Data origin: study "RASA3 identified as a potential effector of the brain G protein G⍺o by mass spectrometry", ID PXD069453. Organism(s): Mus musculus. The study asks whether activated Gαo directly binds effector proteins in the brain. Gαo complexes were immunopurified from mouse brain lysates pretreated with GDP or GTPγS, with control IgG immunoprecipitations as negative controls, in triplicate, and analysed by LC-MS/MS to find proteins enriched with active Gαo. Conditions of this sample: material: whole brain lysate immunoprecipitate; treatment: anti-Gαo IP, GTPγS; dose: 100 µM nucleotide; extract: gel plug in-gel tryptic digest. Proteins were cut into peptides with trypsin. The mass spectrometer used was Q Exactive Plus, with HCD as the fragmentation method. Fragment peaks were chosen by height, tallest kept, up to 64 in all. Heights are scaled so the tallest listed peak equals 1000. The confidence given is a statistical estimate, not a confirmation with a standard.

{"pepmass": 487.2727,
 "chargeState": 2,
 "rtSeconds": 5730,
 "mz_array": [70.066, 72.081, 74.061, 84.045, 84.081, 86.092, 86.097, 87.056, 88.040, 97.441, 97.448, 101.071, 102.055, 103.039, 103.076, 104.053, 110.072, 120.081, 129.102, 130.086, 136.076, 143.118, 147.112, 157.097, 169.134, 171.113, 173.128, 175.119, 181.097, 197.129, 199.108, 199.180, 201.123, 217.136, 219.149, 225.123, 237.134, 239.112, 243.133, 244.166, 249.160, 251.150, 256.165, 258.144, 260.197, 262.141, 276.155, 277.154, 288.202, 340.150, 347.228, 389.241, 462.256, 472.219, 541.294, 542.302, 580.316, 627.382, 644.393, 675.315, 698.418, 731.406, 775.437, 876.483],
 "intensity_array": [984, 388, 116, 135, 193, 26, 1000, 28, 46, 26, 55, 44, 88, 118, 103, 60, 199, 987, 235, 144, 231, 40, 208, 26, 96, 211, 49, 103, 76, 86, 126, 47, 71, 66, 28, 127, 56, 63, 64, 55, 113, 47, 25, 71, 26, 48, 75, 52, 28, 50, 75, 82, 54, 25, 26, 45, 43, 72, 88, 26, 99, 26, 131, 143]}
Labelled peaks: 147.112 -> y1, 276.155 -> y2, 389.241 -> y3, 644.393 -> y6, 775.437 -> y7, 876.483 -> y8, 199.108 -> b2, 472.219 -> b5, 129.102 -> y1-H2O, 130.086 -> y1-NH3, 258.144 -> y2-H2O, 181.097 -> b2-H2O, 171.113 -> a2, 225.123 -> LE-H2O internal, 243.133 -> LE internal, 256.165 -> AAL internal, 70.066 -> imm. P, 74.061 -> imm. T, 84.045 -> imm. E-H2O, 84.081 -> imm. K-NH3, 86.097 -> imm. L/I, 102.055 -> imm. E, 104.053 -> imm. M
Call: PTMAALLEK
Estimated probability: 0.99
Other possibilities: nothing close
Modified residues: none
Molecular formula: C43H76N10O13S
Calculated mass: 972.5314 Da
Error: -0.6 ppm
Explained intensity: 53%
Organism: Mus musculus
Precursor neutral mass: 972.531 Da
Order not fixed by the main ion series: none